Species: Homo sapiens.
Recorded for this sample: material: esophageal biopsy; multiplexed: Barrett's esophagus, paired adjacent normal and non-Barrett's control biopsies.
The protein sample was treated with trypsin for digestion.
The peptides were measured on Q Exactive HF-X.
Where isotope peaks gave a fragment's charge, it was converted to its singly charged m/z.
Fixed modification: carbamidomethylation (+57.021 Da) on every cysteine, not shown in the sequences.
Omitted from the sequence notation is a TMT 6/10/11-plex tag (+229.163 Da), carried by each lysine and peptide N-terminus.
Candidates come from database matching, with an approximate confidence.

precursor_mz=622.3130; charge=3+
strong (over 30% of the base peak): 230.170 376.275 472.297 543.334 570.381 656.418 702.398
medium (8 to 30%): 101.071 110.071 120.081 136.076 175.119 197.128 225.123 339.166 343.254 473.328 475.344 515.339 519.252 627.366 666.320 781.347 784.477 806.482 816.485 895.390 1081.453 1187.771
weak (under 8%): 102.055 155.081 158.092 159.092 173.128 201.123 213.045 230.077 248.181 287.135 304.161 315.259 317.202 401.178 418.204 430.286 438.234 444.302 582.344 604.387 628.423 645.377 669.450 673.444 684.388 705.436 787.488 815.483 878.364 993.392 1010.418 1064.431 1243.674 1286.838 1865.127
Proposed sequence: IEALQADNDFTNER, 99%
Molecular formula: C76[13C]4H126N21[15N]O29; Calculated mass: 1863.9166 Da; Mass error: +0.3 ppm; Organism: Homo sapiens; Precursor neutral mass: 1863.917 Da
Assigned peaks: 101.071: imm Q, 102.055: imm E, 120.081: imm F, 158.092: y1-NH3, 175.119: y1, 230.077: internal-DN, 230.170: cleaved tag, 287.135: y2-NH3, 304.161: y2, 315.259: a1, 343.254: b1, 401.178: y3-NH3, 418.204: y3, 444.302: a2, 472.297: b2, 515.339: a3, 519.252: y4, 543.334: b3, 628.423: a4, 656.418: b4, 666.320: y5, 781.347: y6, 784.477: b5, 878.364: y7-NH3, 895.390: y7, 993.392: y8-NH3, 1010.418: y8, 1064.431: y9-NH3, 1081.453: y9